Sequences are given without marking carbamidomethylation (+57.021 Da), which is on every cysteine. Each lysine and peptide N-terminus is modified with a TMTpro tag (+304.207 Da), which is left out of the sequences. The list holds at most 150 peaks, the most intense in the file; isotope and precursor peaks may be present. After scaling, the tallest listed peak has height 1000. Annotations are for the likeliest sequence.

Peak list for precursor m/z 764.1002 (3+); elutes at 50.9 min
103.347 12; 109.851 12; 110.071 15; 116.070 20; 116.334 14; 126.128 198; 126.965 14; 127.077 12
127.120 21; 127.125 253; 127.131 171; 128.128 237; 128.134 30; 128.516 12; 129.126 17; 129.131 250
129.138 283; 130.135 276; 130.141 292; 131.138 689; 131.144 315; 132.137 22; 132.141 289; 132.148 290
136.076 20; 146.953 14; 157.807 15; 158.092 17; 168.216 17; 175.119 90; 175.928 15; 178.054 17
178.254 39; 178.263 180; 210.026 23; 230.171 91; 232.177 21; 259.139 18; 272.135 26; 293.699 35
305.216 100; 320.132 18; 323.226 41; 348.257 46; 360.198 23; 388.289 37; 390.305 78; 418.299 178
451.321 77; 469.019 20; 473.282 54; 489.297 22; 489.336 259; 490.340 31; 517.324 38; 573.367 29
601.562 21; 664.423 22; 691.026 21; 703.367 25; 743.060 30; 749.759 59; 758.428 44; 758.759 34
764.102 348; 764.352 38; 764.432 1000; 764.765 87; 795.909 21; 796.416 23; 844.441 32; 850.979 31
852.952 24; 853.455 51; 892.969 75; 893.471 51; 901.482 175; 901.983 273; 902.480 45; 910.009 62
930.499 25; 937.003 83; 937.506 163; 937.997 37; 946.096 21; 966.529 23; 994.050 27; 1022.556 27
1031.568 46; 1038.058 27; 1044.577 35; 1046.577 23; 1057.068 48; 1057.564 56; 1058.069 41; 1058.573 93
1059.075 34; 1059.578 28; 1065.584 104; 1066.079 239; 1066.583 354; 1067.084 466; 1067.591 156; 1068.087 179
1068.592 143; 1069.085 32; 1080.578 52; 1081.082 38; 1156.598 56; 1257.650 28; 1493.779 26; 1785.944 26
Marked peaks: 175.119 y1 +R | 360.198 y3 +AN | 473.282 y4 +I | 703.367 y6 +TE | 930.499 y8 +QV | 1156.598 y10 +PE | 1257.650 y11 +T | 852.952 y15++ | 901.482 y16++ +P | 937.003 y17++ +A | 418.299 b1 +L | 489.336 b2 +A | 517.324 b7++ | 1058.573 b17++ | 158.092 y1-NH3 | 272.135 y2-NH3 | 1493.779 y13-NH3 | 795.909 y14-NH3++ | 844.441 y15-NH3++ | 892.969 y16-NH3++ | 390.305 a1 | 758.428 prec-NH3+++ | 764.102 prec+++ | 305.216 cleaved tag | 126.128 reporter ion | 127.120 reporter ion | 127.125 reporter ion | 127.131 reporter ion | 128.128 reporter ion | 128.134 reporter ion | 129.126 reporter ion | 129.131 reporter ion | 129.138 reporter ion | 130.135 reporter ion | 130.141 reporter ion | 131.138 reporter ion | 131.144 reporter ion | 132.137 reporter ion | 132.141 reporter ion | 132.148 reporter ion | 490.340 b2 M+1 | 758.759 prec-NH3+++ M+1 | 796.416 y14-NH3++ M+1 | 893.471 y16-NH3++ M+1 | 901.983 y16++ M+1 | 902.480 y16++ M+2 | 937.506 y17++ M+1 | 1059.075 b17++ M+1 | 1059.578 b17++ M+2
Rank 1: LAPPPPRTPEQVTEIANR, 0.99
Theoretical neutral mass: 2289.2766 Da | Precursor error: +1.0 ppm | Explained intensity: 58% | Cleavages seen: 10 of 17 | Source protein: Mitochondrial import inner membrane translocase subunit TIM50 (Timm50, Q9D880) | Taxon: Mus musculus

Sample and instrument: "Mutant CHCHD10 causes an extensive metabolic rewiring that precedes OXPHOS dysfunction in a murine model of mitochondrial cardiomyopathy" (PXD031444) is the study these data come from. Species of origin: Mus musculus. The peptides come from proteins digested with trypsin. Spectra were recorded on Orbitrap Fusion Lumos using HCD fragmentation.